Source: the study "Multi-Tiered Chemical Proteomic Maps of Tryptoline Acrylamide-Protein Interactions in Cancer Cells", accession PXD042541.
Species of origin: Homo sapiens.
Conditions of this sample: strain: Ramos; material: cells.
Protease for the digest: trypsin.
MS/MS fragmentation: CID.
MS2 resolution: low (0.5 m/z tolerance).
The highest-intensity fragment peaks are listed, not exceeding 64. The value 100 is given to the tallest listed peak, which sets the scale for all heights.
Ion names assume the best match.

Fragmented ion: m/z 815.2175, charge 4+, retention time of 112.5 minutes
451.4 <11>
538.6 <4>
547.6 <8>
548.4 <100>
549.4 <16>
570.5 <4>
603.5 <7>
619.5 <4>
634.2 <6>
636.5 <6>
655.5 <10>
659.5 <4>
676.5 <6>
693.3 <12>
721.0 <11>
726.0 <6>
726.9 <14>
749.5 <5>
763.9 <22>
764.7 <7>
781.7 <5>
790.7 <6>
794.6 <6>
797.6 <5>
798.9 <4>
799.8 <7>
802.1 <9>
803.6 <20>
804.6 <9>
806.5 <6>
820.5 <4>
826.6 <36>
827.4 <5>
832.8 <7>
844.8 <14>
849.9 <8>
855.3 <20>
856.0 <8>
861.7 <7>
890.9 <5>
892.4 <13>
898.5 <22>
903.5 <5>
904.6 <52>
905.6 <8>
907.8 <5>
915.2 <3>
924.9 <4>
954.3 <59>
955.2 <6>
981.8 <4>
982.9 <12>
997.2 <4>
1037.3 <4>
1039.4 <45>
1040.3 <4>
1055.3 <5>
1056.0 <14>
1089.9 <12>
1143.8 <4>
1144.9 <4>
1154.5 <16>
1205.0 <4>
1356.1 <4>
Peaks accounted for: 451.4 (y1+ +K(tmtpro)), 548.4 (y2+ +P), 790.7 (b8++), 855.3 (b9++ +E), 954.3 (b11++ +VV), 982.9 (b12++ +G), 1039.4 (b13++ +L), 1089.9 (b14++ +T), 1154.5 (b15++ +E), 1205.0 (b16++ +T), 659.5 (y3-NH3+), 904.6 (y14++ or b10++), 549.4 (y2+ 13C)
Best match: (tmtpro)-EQTIEIK(tmtpro)EEVVGLTETSSQPK(tmtpro)
Confidence: firm
Elemental formula: C124[13C]21H244N28[15N]6O48
Calculated mass: 3256.8224 Da
Error: +5.7 ppm
Bond coverage: 10 of 20
Source protein: B-lymphocyte antigen CD20 (MS4A1, P11836)
Residues: 237-257
Protein's organism: Homo sapiens
Observed mass: 3256.841 Da